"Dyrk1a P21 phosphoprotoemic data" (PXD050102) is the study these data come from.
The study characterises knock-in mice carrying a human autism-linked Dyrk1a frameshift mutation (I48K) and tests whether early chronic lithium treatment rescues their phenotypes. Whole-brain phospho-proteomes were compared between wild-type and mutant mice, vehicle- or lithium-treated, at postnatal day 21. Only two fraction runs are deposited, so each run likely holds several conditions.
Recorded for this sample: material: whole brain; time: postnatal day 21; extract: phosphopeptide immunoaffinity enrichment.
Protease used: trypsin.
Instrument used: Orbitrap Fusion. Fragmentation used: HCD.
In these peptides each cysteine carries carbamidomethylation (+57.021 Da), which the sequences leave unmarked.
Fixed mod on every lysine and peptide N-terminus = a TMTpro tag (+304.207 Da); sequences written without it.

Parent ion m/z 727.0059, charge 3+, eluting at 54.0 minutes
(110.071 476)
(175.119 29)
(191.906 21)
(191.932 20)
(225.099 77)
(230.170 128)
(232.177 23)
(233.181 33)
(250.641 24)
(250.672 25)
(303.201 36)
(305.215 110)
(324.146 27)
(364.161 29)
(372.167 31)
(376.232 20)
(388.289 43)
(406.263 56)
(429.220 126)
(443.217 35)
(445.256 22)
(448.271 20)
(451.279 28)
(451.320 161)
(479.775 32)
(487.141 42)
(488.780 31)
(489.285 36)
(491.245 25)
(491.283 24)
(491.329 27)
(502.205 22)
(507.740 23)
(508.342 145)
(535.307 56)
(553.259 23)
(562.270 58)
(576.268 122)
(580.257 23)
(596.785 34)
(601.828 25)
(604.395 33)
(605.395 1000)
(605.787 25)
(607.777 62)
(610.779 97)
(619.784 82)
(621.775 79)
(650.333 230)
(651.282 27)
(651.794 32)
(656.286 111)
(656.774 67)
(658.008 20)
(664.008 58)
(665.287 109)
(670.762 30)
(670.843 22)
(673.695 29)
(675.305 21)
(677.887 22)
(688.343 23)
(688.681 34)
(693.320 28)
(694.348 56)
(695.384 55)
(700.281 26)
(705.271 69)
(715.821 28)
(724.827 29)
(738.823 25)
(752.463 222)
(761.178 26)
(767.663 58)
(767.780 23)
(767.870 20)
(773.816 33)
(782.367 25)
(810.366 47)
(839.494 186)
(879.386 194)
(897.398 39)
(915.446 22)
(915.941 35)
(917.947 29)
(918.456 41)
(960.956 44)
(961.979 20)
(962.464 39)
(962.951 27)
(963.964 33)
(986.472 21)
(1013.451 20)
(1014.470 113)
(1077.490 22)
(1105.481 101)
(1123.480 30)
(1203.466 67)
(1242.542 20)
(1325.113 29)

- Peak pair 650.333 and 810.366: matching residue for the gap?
  A gap of 160.033 fits cysteine (C) with carbamidomethylation, residue mass 160.031.

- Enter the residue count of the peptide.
  Number of residues: 13.

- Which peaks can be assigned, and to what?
  * 110.07 = Imm-H
* 225.10 = internal-HS
* 303.20 = y3^2
* 305.22 = tag ion
* 364.16 = internal-PEH
* 372.17 = internal-HSF
* 406.26 = b1
* 451.32 = y1
* 479.78 = y6-18^2
* 488.78 = y6^2
* 489.29 = y6^2+i
* 508.34 = y2
* 535.31 = b2
* 601.83 = y8^2
* 605.40 = y3
* 621.78 = b8-98^2
* 650.33 = b3
* 665.29 = b9-98^2
* 670.76 = b8^2
* 694.35 = precursor-98^3
* 705.27 = b9-18^2
* 738.82 = b10-98^2
* 752.46 = y4
* 782.37 = a4
* 810.37 = b4
* 839.49 = y5
* 879.39 = b5-98
* 1105.48 = b7-98
* 1203.47 = b7
* 1242.54 = b8-98

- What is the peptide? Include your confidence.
  TEDCS[+79.9663]PEHSFPGK, confident